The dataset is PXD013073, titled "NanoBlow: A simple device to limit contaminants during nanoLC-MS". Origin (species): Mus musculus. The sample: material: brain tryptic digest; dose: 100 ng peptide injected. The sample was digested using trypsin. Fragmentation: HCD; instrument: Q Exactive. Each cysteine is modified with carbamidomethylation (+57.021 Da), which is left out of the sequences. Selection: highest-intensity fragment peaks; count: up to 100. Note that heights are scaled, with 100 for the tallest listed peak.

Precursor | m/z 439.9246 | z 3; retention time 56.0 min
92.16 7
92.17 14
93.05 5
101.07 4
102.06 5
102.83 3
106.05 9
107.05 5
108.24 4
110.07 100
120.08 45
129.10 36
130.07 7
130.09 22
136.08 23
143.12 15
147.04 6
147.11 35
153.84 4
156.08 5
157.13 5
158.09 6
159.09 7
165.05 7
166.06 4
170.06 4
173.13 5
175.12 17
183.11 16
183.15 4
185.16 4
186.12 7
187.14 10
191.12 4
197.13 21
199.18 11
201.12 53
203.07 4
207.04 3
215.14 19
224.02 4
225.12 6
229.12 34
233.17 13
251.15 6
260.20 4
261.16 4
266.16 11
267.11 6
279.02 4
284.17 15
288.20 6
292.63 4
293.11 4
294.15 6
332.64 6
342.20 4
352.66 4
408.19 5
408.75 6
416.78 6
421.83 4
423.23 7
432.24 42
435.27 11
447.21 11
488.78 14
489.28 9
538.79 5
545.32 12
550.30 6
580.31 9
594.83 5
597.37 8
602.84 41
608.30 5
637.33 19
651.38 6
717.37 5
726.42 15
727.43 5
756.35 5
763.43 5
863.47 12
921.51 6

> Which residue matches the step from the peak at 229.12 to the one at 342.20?
Spacing 113.08 -> leucine or isoleucine (L/I), residue mass 113.08.

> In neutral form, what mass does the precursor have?
Computed: 1316.752 Da. Method: (m/z − 1.00728) × 3.

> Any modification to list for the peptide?
None.

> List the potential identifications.
LDLIHESILHK (high)

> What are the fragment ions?
E immonium = 102.06 | H immonium = 110.07 | y1-H2O = 129.10 | y1-NH3 = 130.09 | y1 = 147.11 | a2 = 201.12 | b2 = 229.12 | internal IH = 251.15 | y2-H2O = 266.16 | internal HE = 267.11 | y2 = 284.17 | b3 = 342.20 | y7-H2O^2 = 423.23 | y7^2 = 432.24 | y8^2 = 488.78 | y9^2 = 545.32 | y5 = 597.37 | y10^2 = 602.84 | y6 = 726.42 | y7 = 863.47 | b8 = 921.51